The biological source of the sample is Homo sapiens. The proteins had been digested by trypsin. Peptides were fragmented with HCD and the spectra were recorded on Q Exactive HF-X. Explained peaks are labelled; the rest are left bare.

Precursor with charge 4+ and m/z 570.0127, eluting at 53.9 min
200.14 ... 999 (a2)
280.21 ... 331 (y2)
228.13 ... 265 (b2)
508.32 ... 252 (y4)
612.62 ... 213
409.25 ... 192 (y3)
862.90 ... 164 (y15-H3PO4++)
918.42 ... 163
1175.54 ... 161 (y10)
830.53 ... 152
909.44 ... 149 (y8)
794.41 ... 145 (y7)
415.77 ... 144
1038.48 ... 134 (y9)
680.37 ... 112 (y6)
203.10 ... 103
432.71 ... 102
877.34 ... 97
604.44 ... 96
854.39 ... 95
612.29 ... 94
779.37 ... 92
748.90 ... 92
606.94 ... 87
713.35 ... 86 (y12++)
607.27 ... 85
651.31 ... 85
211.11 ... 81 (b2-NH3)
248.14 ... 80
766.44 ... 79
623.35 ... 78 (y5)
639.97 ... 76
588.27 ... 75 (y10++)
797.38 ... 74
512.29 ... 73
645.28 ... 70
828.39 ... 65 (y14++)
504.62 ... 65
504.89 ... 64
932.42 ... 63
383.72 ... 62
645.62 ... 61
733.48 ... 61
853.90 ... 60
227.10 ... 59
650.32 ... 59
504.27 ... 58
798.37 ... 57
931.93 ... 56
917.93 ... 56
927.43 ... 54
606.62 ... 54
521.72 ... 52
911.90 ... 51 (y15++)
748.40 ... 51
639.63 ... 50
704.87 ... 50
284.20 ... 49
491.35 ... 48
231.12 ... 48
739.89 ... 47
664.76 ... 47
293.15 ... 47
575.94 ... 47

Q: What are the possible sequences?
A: NIVQS(ph)TEHLHEDNGDVEVR(+6) (0.95)

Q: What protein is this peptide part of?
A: ATPase family AAA domain-containing protein 2 (ATAD2, Q6PL18), residues 137 to 155.

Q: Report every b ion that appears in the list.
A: b2.